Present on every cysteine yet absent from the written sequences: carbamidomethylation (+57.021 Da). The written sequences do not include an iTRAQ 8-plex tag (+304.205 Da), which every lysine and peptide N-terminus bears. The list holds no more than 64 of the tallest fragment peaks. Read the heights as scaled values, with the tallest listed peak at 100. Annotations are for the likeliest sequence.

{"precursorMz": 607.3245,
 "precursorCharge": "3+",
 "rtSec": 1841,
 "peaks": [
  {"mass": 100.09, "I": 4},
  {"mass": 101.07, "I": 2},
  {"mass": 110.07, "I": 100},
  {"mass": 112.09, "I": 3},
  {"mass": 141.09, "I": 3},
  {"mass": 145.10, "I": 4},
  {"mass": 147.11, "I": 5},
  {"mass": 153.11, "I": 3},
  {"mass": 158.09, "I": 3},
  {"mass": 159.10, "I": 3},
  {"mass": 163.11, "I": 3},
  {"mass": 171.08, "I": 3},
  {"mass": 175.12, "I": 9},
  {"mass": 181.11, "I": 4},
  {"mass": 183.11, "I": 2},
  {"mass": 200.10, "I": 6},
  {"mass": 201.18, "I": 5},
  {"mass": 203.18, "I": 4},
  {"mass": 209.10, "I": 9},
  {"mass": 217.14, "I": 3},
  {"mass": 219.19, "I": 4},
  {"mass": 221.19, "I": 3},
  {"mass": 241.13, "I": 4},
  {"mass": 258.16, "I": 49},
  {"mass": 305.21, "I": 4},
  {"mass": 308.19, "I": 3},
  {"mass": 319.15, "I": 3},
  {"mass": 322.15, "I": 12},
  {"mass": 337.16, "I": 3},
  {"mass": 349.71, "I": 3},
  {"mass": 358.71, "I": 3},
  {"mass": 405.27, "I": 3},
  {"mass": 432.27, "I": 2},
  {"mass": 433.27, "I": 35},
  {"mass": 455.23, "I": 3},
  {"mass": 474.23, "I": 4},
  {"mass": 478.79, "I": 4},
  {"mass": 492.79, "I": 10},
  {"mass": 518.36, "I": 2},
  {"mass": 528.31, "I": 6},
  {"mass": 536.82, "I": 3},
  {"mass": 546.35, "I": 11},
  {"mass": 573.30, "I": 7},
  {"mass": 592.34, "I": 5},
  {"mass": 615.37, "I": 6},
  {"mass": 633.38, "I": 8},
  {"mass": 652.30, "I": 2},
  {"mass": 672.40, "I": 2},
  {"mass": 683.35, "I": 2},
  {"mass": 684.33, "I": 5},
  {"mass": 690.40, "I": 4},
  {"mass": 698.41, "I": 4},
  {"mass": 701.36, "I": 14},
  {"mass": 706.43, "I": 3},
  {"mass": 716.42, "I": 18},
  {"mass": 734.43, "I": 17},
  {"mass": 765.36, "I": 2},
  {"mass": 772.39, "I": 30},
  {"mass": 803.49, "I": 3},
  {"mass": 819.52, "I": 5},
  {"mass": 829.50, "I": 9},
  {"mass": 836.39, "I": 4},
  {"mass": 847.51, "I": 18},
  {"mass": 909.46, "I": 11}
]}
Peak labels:
175.12 y(1) +R
322.15 y(2) +M(+15.99)
319.15 y(5)^2 +VTD
765.36 y(6) +Q
836.39 y(7) +A
433.27 b(1) +Q
546.35 b(2) +I
633.38 b(3) +S
734.43 b(4) +T
847.51 b(5) +L
492.79 b(6)^2 +H
528.31 b(7)^2 +A
592.34 b(8)^2 +Q
158.09 y(1)-NH3
258.16 y(2)-CH4SO
474.23 y(4)-CH4SO
573.30 y(5)-CH4SO
701.36 y(6)-CH4SO
772.39 y(7)-CH4SO
615.37 b(3)-H2O
716.42 b(4)-H2O
829.50 b(5)-H2O
405.27 a(1)
518.36 a(2)
706.43 a(4)
819.52 a(5)
181.11 internal HA-CO
200.10 internal AQ
209.10 internal HA
337.16 internal HAQ
101.07 Imm-Q
110.07 Imm-H
112.09 Imm-R-NH3
305.21 cleaved tag
Likeliest peptide: QISTLHAQVTDM(+15.99)R - near certain, 99%
Mods: oxidation on M12
Chemical formula: C69[13C]7H130N23[15N]O25S
Bonds covered: 10 of 12
Observed mass: 1818.952 Da
Residues the ladder does not order: V9-D11

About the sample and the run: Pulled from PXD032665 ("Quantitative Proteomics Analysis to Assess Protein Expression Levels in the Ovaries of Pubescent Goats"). The material is from Capra hircus. Conditions of this sample: strain: Anhui white goat; material: ovary; itraq mix: prepubertal and pubertal ovaries. The digesting enzyme was trypsin. Acquisition instrument: Q Exactive HF.